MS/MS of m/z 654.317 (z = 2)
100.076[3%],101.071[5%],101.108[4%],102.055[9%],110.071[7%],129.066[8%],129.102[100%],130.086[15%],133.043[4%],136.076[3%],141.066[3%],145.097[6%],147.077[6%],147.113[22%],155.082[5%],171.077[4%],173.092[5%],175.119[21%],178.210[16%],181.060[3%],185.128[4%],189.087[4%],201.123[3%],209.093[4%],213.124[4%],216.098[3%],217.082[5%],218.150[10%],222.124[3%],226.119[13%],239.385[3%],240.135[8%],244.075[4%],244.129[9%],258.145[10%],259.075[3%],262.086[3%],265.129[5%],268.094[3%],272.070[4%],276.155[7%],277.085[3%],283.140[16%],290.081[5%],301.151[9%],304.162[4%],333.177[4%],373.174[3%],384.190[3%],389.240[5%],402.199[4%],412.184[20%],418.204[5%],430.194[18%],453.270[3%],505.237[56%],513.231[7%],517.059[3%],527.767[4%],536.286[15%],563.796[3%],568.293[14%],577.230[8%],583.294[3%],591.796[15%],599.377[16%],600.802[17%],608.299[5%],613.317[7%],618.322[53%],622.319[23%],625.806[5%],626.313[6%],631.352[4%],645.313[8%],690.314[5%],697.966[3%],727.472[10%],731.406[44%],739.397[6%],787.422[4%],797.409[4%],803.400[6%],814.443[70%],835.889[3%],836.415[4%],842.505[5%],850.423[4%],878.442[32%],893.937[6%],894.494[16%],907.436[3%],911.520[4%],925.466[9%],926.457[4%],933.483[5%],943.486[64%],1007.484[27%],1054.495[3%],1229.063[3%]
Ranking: {"TRDGM[+15.9949]RLEAN[+0.9840]K": "favoured", "TRDGM[+15.9949]LREAN[+0.9840]K": "outside chance"}
The peaks leave doubt about the order of one residue pair.
Precursor neutral mass: 1306.619 Da
Assignments (top candidate): 147.113 (y1), 333.177 (y3), 731.406 (y6), 878.442 (y7), 577.230 (b5), 129.102 (y1-H2O), 130.086 (y1-NH3), 244.129 (y2-H2O), 814.443 (y7-CH4SO), 622.319 (parent-CH4SO++), 645.313 (parent-H2O++), 101.108 (immonium K), 102.055 (immonium E)

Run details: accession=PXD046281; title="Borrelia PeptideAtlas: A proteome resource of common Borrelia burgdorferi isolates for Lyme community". Biological source: Borreliella burgdorferi. Sample conditions: run type: fraction series; strain: B31-5A4; extract: total proteome, high pH reversed-phase fractionation; fraction: fraction 7.